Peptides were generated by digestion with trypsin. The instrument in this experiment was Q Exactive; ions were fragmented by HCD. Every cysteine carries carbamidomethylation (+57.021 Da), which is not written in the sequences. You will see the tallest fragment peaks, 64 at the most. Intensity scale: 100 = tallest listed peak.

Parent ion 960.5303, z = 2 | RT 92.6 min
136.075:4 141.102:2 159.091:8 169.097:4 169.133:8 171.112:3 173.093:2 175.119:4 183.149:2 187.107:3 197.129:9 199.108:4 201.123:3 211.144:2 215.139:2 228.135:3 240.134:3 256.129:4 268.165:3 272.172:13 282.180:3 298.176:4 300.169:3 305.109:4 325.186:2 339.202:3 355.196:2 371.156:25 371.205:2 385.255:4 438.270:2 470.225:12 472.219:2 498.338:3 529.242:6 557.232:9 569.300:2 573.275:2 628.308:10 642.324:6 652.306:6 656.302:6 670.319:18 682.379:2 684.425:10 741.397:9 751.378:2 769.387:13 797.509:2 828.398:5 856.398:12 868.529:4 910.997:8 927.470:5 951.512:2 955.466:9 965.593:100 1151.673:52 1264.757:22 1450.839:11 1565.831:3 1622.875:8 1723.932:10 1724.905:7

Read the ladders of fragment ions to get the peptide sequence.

Neutral mass 1919.046 Da (precursor m/z 960.5303, 2+).

Here is the y series, read from the C-terminus and starting from water plus a proton (19.018):
y1 175.119: +156.101 = R
y2 272.172: +97.053 = P
y3 385.255: +113.083 = L/I
y4 498.338: +113.083 = L/I
y5 684.425: +186.087 = W
y6 797.509: +113.084 = L/I
y8 965.593: +168.084 = possibly A + P (order not shown)
y9 1151.673: +186.080 = W
y10 1264.757: +113.084 = L/I
y11 1450.839: +186.082 = W
y13 1622.875: +172.036 = possibly D + G (order not shown)
y14 1723.932: +101.057 = T
End of the y ladder to MH+: 196.12 = possibly P + V (order not shown)

Beginning at a proton (1.007), read the b ions from the N-terminus:
b2 197.129: +196.122 = possibly P + V (order not shown)
b3 298.176: +101.047 = T
b4 355.196: +57.020 = G
b5 470.225: +115.029 = D
b6 656.302: +186.077 = W
b7 769.387: +113.085 = L/I
b8 955.466: +186.079 = W

Together the steps give [196.122]TGDWLW[168.084]LWLLPR, with each open stretch written as its mass. Leu and Ile weigh the same, so both are written L.

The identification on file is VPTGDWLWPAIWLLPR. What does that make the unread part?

VP weighs 196.121, for the gap of 196.122.
PA weighs 168.090, for the gap of 168.084.
The whole peptide comes to 1919.046 Da, against 1919.046 measured.

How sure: 99%
Assignments: int PA-CO at 141.10 | imm W at 159.09 | int PA at 169.10 | a2+ at 169.13 | int PT-CO at 171.11 | y1+ at 175.12 | int LP-CO at 183.15 | b2+ at 197.13 | int PT at 199.11 | int LP at 211.14 | int PTG at 256.13 | y2+ at 272.17 | int PAI at 282.18 | b3+ at 298.18 | int WL at 300.17 | b4+ at 355.20 | int PTGD at 371.16 | int AIW at 371.21 | y3+ at 385.26 | b5+ at 470.23 | int GDWL at 472.22 | y4+ at 498.34 | int PTGDW at 557.23 | a6+ at 628.31 | b6+ at 656.30 | int PTGDWL at 670.32 | y5+ at 684.43 | a7+ at 741.40 | b7-H2O+ at 751.38 | b7+ at 769.39 | y6+ at 797.51 | y15++ at 911.00 | a8+ at 927.47 | b8+ at 955.47 | y8+ at 965.59 | y9+ at 1151.67 | y10+ at 1264.76 | y11+ at 1450.84 | y13+ at 1622.88 | y14+ at 1723.93